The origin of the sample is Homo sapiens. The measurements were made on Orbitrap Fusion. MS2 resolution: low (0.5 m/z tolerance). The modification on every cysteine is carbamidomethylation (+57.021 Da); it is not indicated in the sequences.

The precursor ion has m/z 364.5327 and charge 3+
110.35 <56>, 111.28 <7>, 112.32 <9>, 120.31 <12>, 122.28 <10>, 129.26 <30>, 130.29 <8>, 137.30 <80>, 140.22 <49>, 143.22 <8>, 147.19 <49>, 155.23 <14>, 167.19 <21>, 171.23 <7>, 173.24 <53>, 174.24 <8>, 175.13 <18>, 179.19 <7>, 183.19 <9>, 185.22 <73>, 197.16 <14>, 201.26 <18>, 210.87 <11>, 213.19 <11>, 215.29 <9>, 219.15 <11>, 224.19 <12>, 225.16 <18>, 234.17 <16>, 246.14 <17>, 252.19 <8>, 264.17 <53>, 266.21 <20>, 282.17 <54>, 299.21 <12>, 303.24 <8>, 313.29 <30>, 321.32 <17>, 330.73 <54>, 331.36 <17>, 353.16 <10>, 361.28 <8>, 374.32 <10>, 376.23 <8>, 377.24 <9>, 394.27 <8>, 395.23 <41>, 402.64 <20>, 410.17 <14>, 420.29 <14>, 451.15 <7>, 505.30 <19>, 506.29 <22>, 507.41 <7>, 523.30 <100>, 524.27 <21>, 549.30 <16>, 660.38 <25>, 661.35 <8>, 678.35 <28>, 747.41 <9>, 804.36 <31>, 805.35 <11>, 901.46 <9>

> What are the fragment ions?
a2 = 147.19 | b4++ = 173.24 | b2 = 175.13 | y1 = 185.22 | y2-H2O = 264.17 | y2 = 282.17 | y5++ = 330.73 | y6++ = 374.32 | y3-H2O = 377.24 | y3 = 395.23 | y7++ = 402.64 | y4-H2O = 505.30 | y4-NH3 = 506.29 | y4-NH3 13C = 507.41 | y4 = 523.30 | y4 13C = 524.27 | y5 = 660.38 | y5 13C = 661.35 | y6 = 747.41 | y7 = 804.36 | y7 13C = 805.35

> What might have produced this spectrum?
SSLGSHQLPR(+10)
Confidence: 99%
Not ruled out: none in contention

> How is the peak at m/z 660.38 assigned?
The peak at m/z 660.38 is the ion y5, which here means the last 5 residues (HQLPR), charge 1+.

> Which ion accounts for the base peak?
The signal at m/z 523.30 corresponds to y4, namely the last 4 residues (QLPR), charge 1+.

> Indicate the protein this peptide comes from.
BAG family molecular chaperone regulator 3 (BAG3, O95817), residues 194 to 203.

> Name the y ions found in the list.
y1, y2, y3, y4, y5, y6 and y7.